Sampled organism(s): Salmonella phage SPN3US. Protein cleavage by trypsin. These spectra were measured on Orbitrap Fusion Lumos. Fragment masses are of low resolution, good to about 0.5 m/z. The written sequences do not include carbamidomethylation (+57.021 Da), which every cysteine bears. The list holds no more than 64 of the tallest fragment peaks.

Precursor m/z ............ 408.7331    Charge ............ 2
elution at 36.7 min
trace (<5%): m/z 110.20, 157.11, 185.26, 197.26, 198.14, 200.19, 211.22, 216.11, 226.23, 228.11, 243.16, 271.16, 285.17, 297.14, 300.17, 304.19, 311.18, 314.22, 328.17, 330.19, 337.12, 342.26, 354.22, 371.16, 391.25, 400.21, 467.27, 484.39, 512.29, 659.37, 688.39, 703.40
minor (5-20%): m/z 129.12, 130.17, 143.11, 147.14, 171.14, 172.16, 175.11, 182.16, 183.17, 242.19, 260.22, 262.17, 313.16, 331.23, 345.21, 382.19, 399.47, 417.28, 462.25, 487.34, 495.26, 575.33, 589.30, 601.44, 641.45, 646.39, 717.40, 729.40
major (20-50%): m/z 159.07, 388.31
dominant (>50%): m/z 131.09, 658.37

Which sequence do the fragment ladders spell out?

From precursor m/z 408.7331 and charge 2+, the neutral mass comes to 815.452 Da.

y ions in order from the C-terminus, measured from water plus a proton (19.018):
y1 147.14: +128.12 = K/Q
y2 260.22: +113.08 = L/I
y3 331.23: +71.01 = A
y4 388.31: +57.08 = G
y5 487.34: +99.03 = V
y6 601.44: +114.10 = N
y7 658.37: +56.93 = G
y8 729.40: +71.03 = A
Remaining mass between the last y ion and MH+: 87.06 = S

b series, read from the N-terminus, beginning at a proton (1.007):
b2 159.07: +158.06 = a gap (could be A + S, or G + T, in either order)
b3 216.11: +57.04 = G
b4 330.19: +114.08 = N

It matches SAGNVGALK, which is 815.450 Da by calculation. Caveat: nothing in these steps tells L from I or K from Q.

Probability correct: 99%
Fragment assignments: 129.12 = y1-H2O+ | 131.09 = a2+ | 147.14 = y1+ | 159.07 = b2+ | 198.14 = b3-H2O+ | 216.11 = b3+ | 242.19 = y2-H2O+ | 260.22 = y2+ | 330.19 = b4+ | 331.23 = y3+ | 388.31 = y4+ | 487.34 = y5+ | 601.44 = y6+ | 658.37 = y7+ | 659.37 = y7+ isotope | 729.40 = y8+